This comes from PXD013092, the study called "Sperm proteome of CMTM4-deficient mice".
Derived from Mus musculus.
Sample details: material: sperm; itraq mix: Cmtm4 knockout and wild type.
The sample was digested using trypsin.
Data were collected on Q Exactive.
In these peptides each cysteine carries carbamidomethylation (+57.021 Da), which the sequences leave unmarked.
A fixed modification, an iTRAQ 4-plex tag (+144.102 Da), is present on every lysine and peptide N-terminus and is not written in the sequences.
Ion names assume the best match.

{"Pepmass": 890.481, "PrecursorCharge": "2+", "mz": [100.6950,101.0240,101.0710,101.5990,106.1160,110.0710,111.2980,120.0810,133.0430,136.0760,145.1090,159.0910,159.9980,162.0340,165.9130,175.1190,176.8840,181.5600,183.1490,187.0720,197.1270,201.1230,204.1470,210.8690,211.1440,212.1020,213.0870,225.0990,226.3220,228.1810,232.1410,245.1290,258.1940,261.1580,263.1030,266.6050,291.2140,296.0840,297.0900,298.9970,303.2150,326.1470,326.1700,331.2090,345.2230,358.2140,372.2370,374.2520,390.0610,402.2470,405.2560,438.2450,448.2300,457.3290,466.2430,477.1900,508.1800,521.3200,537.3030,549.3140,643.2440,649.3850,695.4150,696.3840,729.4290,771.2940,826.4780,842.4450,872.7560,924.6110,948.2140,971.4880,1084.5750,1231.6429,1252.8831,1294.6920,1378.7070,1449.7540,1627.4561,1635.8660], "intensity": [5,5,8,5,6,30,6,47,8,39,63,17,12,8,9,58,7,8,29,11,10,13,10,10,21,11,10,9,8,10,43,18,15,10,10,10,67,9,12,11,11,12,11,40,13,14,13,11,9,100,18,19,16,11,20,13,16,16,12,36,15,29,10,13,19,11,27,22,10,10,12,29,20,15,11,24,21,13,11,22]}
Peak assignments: y1+ 175.12, y8+ 842.45, y9+ 971.49, y10+ 1084.58, y11+ 1231.64, y12+ 1378.71, y13+ 1449.75, b1+ 232.14, b2+ 331.21, b3+ 402.25, b4+ 549.31, b5+ 696.38, a1+ 204.15, a2+ 303.22, a3+ 374.25, a4+ 521.32, int(THS) 326.15, Imm-H 110.07, Imm-F 120.08, intact tag 145.11
ID: SVAFFLESIATHSAR
Certainty: 0.99
PTMs: only the fixed ones
Chemical formula: C78[13C]3H126N21[15N]O23
Monoisotopic mass: 1778.9437 Da
Bond coverage: 8 of 14
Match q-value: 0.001
From protein: DNA-dependent protein kinase catalytic subunit (Prkdc, P97313)
Residues: 1292-1306